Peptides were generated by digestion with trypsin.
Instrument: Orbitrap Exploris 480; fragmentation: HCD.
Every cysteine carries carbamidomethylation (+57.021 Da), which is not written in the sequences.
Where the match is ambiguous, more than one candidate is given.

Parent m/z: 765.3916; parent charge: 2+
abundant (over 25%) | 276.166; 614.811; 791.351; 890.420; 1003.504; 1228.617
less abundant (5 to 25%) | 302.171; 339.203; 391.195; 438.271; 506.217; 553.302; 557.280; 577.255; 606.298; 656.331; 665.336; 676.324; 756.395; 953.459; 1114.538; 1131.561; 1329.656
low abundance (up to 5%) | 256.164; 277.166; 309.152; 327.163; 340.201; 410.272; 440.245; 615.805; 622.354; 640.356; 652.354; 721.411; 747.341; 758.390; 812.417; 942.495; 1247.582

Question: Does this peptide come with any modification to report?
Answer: No, nothing to report.

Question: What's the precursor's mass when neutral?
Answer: The calculation (m/z − 1.00728) × 2 returns 1528.769 Da.

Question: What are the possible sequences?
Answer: SLTPQLVDVADDTR (very strong, 99%)

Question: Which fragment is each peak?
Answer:
- y11++, 614.81
- y11, 1228.62
- y9, 1003.50
- y8, 890.42
- y7, 791.35
- y2, 276.17
- int PQL, 339.20
- y12++, 665.34
- y6, 676.32
- y5, 577.26
- b3, 302.17
- y10, 1131.56
- y11-NH3++, 606.30
- y12-H2O++, 656.33
- y3, 391.20
- int PQLV, 438.27
- p-H2O++, 756.40
- y10-H2O++, 557.28
- y10-NH3, 1114.54
- y12, 1329.66
- y4, 506.22
- b6-H2O, 622.35
- int TPQ, 327.16

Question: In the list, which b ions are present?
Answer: b3.